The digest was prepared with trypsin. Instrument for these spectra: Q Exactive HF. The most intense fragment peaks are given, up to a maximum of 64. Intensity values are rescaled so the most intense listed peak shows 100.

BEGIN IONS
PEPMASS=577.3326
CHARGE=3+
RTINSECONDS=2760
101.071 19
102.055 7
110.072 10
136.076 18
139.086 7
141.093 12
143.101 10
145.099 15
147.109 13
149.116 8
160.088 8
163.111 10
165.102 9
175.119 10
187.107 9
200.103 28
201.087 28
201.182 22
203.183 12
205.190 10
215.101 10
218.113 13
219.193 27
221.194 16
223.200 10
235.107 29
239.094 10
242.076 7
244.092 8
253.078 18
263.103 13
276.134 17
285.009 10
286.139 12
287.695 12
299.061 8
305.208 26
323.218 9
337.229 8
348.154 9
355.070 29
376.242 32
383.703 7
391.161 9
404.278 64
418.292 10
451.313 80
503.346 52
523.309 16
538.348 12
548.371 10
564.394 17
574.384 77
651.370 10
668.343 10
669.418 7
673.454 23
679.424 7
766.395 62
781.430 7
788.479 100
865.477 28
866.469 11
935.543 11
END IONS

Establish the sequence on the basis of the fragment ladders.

The precursor appears at m/z 577.3326 with charge 3+; its neutral mass is 1728.976 Da.

y-ion series, C-terminus onward, starting at 19.018 (water plus a proton):
y1 451.313: +432.295 = K(+304.21)
y2 564.394: +113.081 = L/I
y3 679.424: +115.030 = D
Intact peptide (MH+) less the final y ion: 1050.56 = an unassigned stretch

We read the b series from the N-terminus, starting from a proton (1.007):
b1 376.242: +375.235 = A with the terminal +304.21
b2 523.309: +147.067 = F
b3 651.370: +128.061 = Q
b4 766.395: +115.025 = D
b5 865.477: +99.082 = V

b 865.477 plus y 679.424 differs from the neutral mass plus two protons by 186.09 = a gap consistent with W, or S + V

These steps get as far as [+304.2054]-AFQDV{186.09}DLK[+304.2054], leaving the gaps open. Each L may be isoleucine.

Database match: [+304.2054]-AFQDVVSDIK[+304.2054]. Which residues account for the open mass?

186.09 = VS (calculated 186.100)
The peptide's calculated mass is 1728.987 Da.

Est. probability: 99%
Assigned peaks:
- Q immonium, 101.071
- tag ion, 305.208
- b1, 376.242
- y1, 451.313
- b2, 523.309
- y2, 564.394
- b3, 651.370
- y3, 679.424
- b4, 766.395
- b5, 865.477